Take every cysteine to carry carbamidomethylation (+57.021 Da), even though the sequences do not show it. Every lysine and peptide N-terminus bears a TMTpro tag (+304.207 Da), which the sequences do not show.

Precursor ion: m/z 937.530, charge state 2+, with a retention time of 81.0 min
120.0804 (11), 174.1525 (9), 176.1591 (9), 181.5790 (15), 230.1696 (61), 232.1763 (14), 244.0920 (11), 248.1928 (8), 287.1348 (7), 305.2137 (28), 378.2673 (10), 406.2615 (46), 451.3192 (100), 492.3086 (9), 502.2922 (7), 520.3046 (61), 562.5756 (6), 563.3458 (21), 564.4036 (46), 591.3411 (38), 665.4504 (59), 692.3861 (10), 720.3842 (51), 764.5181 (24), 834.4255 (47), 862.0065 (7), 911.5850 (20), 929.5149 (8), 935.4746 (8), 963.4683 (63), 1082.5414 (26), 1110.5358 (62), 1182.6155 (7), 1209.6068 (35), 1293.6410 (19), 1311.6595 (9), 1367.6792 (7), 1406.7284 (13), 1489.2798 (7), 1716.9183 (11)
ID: TNAENEFVTIK
ID confidence: near certain
Modified residues: only the fixed ones; Matched intensity: 78%; Bond coverage: 10 of 10; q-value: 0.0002; Precursor neutral mass: 1873.045 Da; Stretches of unproven order: none
Ions assigned:
m/z 451.3192: y1+
m/z 564.4036: y2+
m/z 665.4504: y3+
m/z 764.5181: y4+
m/z 911.5850: y5+
m/z 406.2615: b1+
m/z 520.3046: b2+
m/z 591.3411: b3+
m/z 720.3842: b4+
m/z 834.4255: b5+
m/z 963.4683: b6+
m/z 1110.5358: b7+
m/z 1209.6068: b8+
m/z 502.2922: b2-H2O+
m/z 378.2673: a1+
m/z 492.3086: a2+
m/z 563.3458: a3+
m/z 692.3861: a4+
m/z 935.4746: a6+
m/z 1082.5414: a7+
m/z 244.0920: internal-EN
m/z 120.0804: imm. F
m/z 305.2137: intact tag

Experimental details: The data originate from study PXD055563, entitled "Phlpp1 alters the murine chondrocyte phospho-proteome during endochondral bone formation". The sample is from Mus musculus. Experimental condition: material: chondrocytes; extract: total protein (unenriched); fraction: 02. The peptides result from digestion with trypsin. The mass spectrometer used for acquisition was Orbitrap Fusion Lumos.